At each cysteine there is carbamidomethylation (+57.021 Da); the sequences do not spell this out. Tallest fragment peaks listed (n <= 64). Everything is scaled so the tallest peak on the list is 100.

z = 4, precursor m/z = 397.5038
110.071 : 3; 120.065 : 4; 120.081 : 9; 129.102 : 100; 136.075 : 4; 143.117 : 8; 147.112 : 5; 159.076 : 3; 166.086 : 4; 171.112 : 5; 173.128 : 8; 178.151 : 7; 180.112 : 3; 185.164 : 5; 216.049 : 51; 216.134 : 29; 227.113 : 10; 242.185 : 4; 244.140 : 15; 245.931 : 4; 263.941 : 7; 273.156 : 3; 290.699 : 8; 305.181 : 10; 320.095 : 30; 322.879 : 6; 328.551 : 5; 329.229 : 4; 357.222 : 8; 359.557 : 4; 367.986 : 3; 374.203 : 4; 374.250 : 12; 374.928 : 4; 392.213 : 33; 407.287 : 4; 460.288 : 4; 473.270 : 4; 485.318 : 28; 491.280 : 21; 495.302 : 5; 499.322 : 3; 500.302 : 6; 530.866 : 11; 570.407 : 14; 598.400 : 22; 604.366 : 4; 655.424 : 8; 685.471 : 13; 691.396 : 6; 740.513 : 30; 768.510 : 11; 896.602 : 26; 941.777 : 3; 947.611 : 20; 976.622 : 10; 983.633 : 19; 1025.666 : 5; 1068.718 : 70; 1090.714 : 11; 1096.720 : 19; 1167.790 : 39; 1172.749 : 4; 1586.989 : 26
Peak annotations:
- y1 +T, 120.065
- y3 +KG, 305.181
- y4 +S, 392.213
- y5 +V, 491.280
- y6 +L, 604.366
- y7 +S, 691.396
- y10 2+ +GLK, 495.302
- b2 +SR, 244.140
- b3 +I, 357.222
- b4 +K, 485.318
- b5 +L, 598.400
- b6 +G, 655.424
- b7 +L, 768.510
- b8 +K, 896.602
- b9 +S, 983.633
- b9 3+, 328.551
- b10 +L, 1096.720
- y2-H2O, 159.076
- y4-H2O, 374.203
- y5-H2O, 473.270
- b2-NH3, 227.113
- b5-H2O 2+, 290.699
- a3, 329.229
- a5, 570.407
- a7, 740.513
- a10, 1068.718
- precursor, 1586.989
- int SKG, 273.156
Top hit: SRIKLGLKSLVSKGT
Certainty: 0.50
Alternatives: SRIKLGIKSLVSKGT 0.50
Neutral mass: 1585.986 Da

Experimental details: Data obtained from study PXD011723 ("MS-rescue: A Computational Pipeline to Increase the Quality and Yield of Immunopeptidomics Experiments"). The analysed material came from Homo sapiens. Sample details: strain: Jurkat; material: cells; health: T-cell acute lymphoblastic leukemia; treatment: lysis with sodium deoxycholate; dose: 0.25% (w/v); extract: HLA class I immunoprecipitation (W6/32); fraction: pooled even fractions. There was no protease digestion in this experiment. The peptides were measured on Orbitrap Fusion Lumos.